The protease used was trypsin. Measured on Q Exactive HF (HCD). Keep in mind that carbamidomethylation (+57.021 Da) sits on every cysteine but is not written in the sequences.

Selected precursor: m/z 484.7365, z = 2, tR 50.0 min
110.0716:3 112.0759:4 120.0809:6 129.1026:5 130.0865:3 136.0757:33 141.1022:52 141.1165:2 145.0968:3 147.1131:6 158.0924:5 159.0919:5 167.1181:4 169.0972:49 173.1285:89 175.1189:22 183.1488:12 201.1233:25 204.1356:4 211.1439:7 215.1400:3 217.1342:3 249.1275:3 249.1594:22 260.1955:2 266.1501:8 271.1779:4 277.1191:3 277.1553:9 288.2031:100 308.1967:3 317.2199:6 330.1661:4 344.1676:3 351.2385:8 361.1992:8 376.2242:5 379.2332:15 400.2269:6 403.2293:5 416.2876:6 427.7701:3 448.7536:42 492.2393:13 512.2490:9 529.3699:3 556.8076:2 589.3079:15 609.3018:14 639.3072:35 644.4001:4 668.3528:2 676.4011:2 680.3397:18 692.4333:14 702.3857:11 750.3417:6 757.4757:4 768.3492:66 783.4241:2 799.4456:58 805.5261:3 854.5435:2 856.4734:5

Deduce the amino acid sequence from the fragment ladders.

For the precursor at m/z 484.7365 in charge state 2+, the neutral mass is 967.458 Da.

In the y series, reading runs from the C-terminus and begins at water plus a proton (19.018):
y1 175.1189: +156.1011 = R
y2 361.1992: +186.0803 = W
y3 492.2393: +131.0401 = M
y4 639.3072: +147.0679 = F
y5 768.3492: +129.0420 = E
How far from the last y ion to MH+? 200.12 = tentatively L/I + S, or T + V, order unknown

Start at 1.007 (a proton) and follow the b series from the N-terminus:
b2 201.1233: +200.1160 = tentatively L/I + S, or T + V, order unknown
b3 330.1661: +129.0428 = E

Putting the steps together: [200.1160]EFMWR. This is not a full sequence.

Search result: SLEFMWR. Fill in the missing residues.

- SL: calculated 200.116, observed 200.1160
Its calculated mass is 967.459 Da, and the precursor gives 967.458.

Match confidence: very strong, 99%
Peak annotations: 120.0809 immonium F, 158.0924 y1-NH3, 159.0919 immonium W, 173.1285 a2, 175.1189 y1, 201.1233 b2, 330.1661 b3, 344.1676 y2-NH3, 361.1992 y2, 492.2393 y3, 639.3072 y4, 750.3417 y5-H2O, 768.3492 y5
Looks chimeric with: YLYIVLGK (2+, m/z 484.79): 147.1131 y1, 204.1356 y2, 277.1553 b2, 317.2199 y3, 416.2876 y4, 529.3699 y5, 692.4333 y6